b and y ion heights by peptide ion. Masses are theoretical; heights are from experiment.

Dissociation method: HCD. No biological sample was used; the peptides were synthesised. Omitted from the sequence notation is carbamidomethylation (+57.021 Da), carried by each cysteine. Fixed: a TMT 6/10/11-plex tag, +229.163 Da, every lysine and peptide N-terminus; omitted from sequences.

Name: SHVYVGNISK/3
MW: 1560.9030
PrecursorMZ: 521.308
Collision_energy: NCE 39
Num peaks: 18
227.634 14 b2++
277.168 31 b3++
317.202 8 b1+
358.700 28 b4++
376.276 25 y1+
408.234 5 b5++
436.745 13 b6++
454.261 100 b2+
463.308 89 y2+
493.766 7 b7++
553.330 78 b3+
576.392 18 y3+
690.435 9 y4+
716.393 21 b4+
747.456 34 y5+
815.461 5 b5+
846.525 7 y6+
986.526 5 b7+

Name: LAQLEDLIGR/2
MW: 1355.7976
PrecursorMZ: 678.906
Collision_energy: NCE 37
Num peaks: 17
175.119 33 y1+
232.140 12 y2+
343.254 42 b1+
345.224 7 y3+
414.291 26 b2+
458.309 100 y4+
542.350 39 b3+
573.336 23 y5+
655.434 20 b4+
702.378 9 y6+
784.477 16 b5+
815.462 12 y7+
899.504 100 b6+
943.521 12 y8+
1012.588 30 b7+
1014.558 45 y9+
1125.672 6 b8+

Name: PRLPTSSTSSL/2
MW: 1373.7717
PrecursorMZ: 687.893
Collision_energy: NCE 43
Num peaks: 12
132.102 86 y1+
219.134 100 y2+
397.758 19 b5++
483.324 44 b2+
484.790 60 b7++
535.314 51 b8++
578.830 21 b9++
596.408 16 b3+
794.509 9 b5+
881.541 21 b6+
968.573 14 b7+
1069.620 9 b8+

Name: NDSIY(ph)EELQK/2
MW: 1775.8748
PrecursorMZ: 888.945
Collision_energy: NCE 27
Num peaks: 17
344.213 15 b1+
376.276 47 y1+
459.240 100 b2+
504.334 21 y2+
546.272 12 b3+
617.418 17 y3+
659.356 17 b4+
746.461 11 y4+
875.504 7 y5+
902.386 5 b5+
1031.428 5 b6+
1118.533 8 y6+
1160.471 10 b7+
1231.617 5 y7+
1273.555 5 b8+
1318.649 27 y8+
1401.614 5 b9+

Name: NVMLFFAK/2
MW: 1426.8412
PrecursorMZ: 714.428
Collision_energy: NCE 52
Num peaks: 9
344.213 100 b1+
376.276 14 y1+
443.282 51 b2+
447.313 10 y2+
574.322 35 b3+
594.381 4 y3+
687.406 9 b4+
741.450 2 y4+
834.474 2 b5+

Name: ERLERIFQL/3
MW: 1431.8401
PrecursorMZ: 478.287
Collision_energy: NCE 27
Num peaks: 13
132.102 56 y1+
258.161 53 b2++
260.160 12 y2+
314.703 6 b3++
359.213 12 b1+
379.224 34 b4++
407.229 9 y3+
513.817 12 b6++
537.825 31 y8++
587.351 100 b7++
651.380 34 b8++
676.414 19 y5+
918.541 12 y7+

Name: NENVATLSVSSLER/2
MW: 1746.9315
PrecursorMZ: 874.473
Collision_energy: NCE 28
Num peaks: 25
175.119 100 y1+
304.162 7 y2+
344.213 41 b1+
417.246 3 y3+
473.256 69 b2+
504.278 9 y4+
587.299 38 b3+
591.310 13 y5+
686.367 52 b4+
690.378 9 y6+
757.404 38 b5+
777.410 29 y7+
858.452 30 b6+
890.494 19 y8+
971.536 25 b7+
991.542 21 y9+
1058.568 13 b8+
1062.579 44 y10+
1157.636 9 b9+
1161.647 17 y11+
1244.668 5 b10+
1275.690 32 y12+
1331.700 3 b11+
1404.733 18 y13+
1573.827 19 b13+

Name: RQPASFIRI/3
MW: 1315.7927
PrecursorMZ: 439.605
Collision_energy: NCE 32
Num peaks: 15
132.102 1 y1+
193.639 3 b1++
257.669 5 b2++
288.203 1 y2+
341.714 1 b4++
385.230 2 b5++
386.271 3 b1+
401.287 2 y3+
402.242 100 y7++
458.764 9 b6++
515.306 4 b7++
548.355 2 y4+
635.388 6 y5+
706.425 1 y6+
803.477 2 y7+

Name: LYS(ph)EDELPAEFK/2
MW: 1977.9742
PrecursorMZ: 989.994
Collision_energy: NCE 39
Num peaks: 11
343.254 89 b1+
376.276 68 y1+
506.318 28 b2+
523.344 69 y2+
652.387 24 y3+
723.424 10 y4+
820.477 100 y5+
933.561 25 y6+
1046.428 4 b6+
1062.603 20 y7+
1177.630 5 y8+